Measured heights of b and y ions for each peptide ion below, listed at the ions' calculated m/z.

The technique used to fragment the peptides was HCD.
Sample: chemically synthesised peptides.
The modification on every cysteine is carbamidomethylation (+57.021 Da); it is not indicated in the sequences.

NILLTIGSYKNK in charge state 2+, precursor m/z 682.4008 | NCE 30
147.113=15 (y1)
228.134=100 (b2)
261.156=11 (y2)
341.218=80 (b3)
389.251=8 (y3)
454.302=12 (b4)
455.753=10 (y8++)
512.295=6 (y9++)
552.314=7 (y4)
555.350=7 (b5)
568.837=37 (y10++)
639.346=9 (y5)
696.367=64 (y6)
809.452=42 (y7)
910.499=90 (y8)
1023.583=93 (y9)
1136.667=76 (y10)

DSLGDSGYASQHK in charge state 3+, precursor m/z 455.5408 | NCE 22
147.113=1 (y1)
203.066=15 (b2)
284.172=1 (y2)
316.150=1 (b3)
373.172=1 (b4)
395.696=2 (y7++)
439.212=10 (y8++)
496.725=9 (y9++)
499.262=3 (y4)
525.236=100 (y10++)
570.299=6 (y5)
581.778=62 (y11++)
625.294=3 (y12++)
733.363=2 (y6)
790.384=2 (y7)
877.416=1 (y8)

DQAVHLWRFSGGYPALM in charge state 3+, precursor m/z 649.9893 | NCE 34
150.058=74 (y1)
244.093=16 (b2)
263.142=29 (y2)
315.130=31 (b3)
414.198=7 (b4)
431.232=5 (y4)
503.764=2 (b8++)
551.257=12 (b5)
577.299=2 (b9++)
620.815=5 (b10++)
649.325=6 (b11++)
664.341=12 (b6)
677.836=50 (b12++)
759.368=100 (b13++)
807.894=27 (b14++)
843.413=52 (b15++)
850.421=3 (b7)
899.955=3 (b16++)
1006.522=2 (b8)
1354.665=3 (b12)

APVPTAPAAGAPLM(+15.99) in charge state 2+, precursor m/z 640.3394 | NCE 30
166.053=50 (y1)
169.097=6 (b2)
268.166=6 (b3)
279.137=13 (y2)
376.190=100 (y3)
447.227=5 (y4)
466.266=4 (b5)
504.249=1 (y5)
537.303=10 (b6)
575.286=2 (y6)
705.393=4 (b8)
743.376=7 (y8)
776.430=4 (b9)
833.452=10 (b10)
904.489=36 (b11)
1012.513=3 (y11)
1114.625=7 (b13)

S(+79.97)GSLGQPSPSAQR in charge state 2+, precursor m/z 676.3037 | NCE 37
175.119=7 (y1)
225.027=3 (b2)
303.178=2 (y2)
312.059=13 (b3)
374.215=2 (y3)
461.247=2 (y4)
482.165=1 (b5)
558.299=14 (y5)
645.331=6 (y6)
742.384=100 (y7)
870.443=7 (y8)
927.464=30 (y9)
1040.548=5 (y10)

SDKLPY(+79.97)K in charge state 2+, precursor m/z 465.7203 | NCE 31
147.113=9 (y1)
203.066=5 (b2)
331.161=6 (b3)
364.691=13 (y5++)
390.142=10 (y2)
422.204=6 (y6++)
444.245=17 (b4)
487.195=100 (y3)
600.279=35 (y4)
728.374=7 (y5)
784.328=1 (b6)

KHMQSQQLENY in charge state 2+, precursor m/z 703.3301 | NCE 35
182.081=74 (y1)
266.161=43 (b2)
296.124=73 (y2)
306.650=2 (b5++)
370.679=26 (b6++)
397.202=35 (b3)
425.167=19 (y3)
434.708=100 (b7++)
491.250=39 (b8++)
525.260=32 (b4)
538.251=7 (y4)
555.772=23 (b9++)
612.292=19 (b5)
612.793=10 (b10++)
740.351=51 (b6)
868.409=79 (b7)
981.493=38 (b8)
1110.536=38 (b9)
1224.579=7 (b10)